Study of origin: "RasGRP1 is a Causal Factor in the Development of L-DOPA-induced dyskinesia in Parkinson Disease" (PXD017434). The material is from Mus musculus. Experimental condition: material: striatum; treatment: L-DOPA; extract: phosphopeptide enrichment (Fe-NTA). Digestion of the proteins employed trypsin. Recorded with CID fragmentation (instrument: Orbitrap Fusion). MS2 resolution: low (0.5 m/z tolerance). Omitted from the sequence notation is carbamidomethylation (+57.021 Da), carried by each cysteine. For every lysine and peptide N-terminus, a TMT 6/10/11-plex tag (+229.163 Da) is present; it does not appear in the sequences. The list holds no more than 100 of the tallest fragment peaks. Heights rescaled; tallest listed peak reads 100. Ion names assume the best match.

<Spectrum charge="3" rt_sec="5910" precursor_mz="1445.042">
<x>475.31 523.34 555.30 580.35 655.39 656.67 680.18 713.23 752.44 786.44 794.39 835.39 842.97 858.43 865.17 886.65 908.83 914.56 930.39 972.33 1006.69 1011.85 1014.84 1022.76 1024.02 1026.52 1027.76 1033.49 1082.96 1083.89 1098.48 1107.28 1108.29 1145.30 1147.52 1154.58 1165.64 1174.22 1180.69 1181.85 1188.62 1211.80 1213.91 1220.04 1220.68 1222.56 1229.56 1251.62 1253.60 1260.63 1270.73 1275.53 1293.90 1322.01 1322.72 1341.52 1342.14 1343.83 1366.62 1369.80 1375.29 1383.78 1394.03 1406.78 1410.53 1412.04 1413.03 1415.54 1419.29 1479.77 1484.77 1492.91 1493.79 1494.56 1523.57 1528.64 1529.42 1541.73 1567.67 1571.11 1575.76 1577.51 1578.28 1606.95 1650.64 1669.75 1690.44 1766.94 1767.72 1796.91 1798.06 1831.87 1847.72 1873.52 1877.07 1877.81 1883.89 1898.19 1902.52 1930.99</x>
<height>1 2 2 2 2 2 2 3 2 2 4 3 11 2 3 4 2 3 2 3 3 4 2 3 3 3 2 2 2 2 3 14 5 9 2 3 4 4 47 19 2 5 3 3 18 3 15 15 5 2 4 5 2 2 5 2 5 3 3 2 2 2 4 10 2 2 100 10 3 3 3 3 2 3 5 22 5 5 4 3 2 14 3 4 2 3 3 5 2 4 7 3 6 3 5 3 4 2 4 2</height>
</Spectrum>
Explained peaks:
858.43 → y7
1026.52 → y9
1251.62 → y12
1322.72 → y13
1107.28 → y22++
1366.62 → b8
1766.94 → b12
1145.30 → b17++
1229.56 → b19++
1342.14 → b21++
1541.73 → b25++
1796.91 → b13-H3PO4
1492.91 → b25-H3PO4++
1528.64 → b26-H3PO4++
1180.69 → y11 or b6
1577.51 → y31++ or b26++
Best candidate: AEPEKS(ph)EGAAEEQPEPAPAPEQEAAAPGPAAGGEAPK, probability 99%
Formula: C175[13C]12H294N44[15N]3O68P
Monoisotopic mass: 4332.1044 Da
Bonds covered: 10 of 36
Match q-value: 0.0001
Species: Mus musculus
Order not fixed by the main ion series: A1-G8, A9-E12, Q13-E15, P16-A17, P18-A19, P20-E21, Q22-A24, A26-G28, P29-A30, A31-K37